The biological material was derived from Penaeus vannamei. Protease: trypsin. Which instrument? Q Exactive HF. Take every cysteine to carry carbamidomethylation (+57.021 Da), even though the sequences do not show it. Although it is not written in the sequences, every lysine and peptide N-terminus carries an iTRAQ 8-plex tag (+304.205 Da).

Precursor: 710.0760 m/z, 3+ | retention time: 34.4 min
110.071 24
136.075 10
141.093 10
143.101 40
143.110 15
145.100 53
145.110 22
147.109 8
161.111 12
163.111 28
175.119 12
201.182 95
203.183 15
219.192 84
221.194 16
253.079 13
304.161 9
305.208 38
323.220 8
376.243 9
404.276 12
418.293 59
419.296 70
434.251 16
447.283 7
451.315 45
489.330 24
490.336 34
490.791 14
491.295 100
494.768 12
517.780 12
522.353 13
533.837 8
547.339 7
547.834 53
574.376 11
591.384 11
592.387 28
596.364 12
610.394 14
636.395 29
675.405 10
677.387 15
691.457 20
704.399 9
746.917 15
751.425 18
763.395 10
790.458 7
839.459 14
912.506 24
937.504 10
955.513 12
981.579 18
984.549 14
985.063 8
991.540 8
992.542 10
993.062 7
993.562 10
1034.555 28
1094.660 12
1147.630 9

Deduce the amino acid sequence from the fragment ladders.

The neutral mass of the precursor (m/z 710.0760, 3+) is 2127.206 Da.

y ions in order from the C-terminus, measured from water plus a proton (19.018):
y1 451.315: +432.297 = K(+304.21)
y2 522.353: +71.038 = A
y3 636.395: +114.042 = N
y4 751.425: +115.030 = D
y5 937.504: +186.079 = W
y6 1034.555: +97.051 = P
y7 1147.630: +113.075 = L/I
From the final y ion to the full peptide (MH+): 980.58 = an unresolved gap

b ions: N-terminus first, starting mass one proton (1.007):
b1 434.251: +433.244 = E with the terminal +304.21
b3 981.579: +547.328 = possibly D + K(+304.21)
b4 1094.660: +113.081 = L/I

These steps get as far as E(547.328 Da)LPWDNAK, leaving the gaps open. Each L may be isoleucine.

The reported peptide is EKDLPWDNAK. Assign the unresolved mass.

K[iTRAQ8plex]D weighs 547.327, for the gap of 547.328.
Calculated mass 2127.209 Da; observed 2127.206 Da.

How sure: confident, 99%
What each peak is: 434.251 is b1 | 451.315 is y1 | 491.295 is b3^2 | 517.780 is y6^2 | 522.353 is y2 | 547.834 is b4^2 | 596.364 is b5^2 | 636.395 is y3 | 704.399 is parent-17^3 | 746.917 is b7^2 | 751.425 is y4 | 839.459 is b9^2 | 937.504 is y5 | 981.579 is b3 | 1034.555 is y6 | 1094.660 is b4 | 1147.630 is y7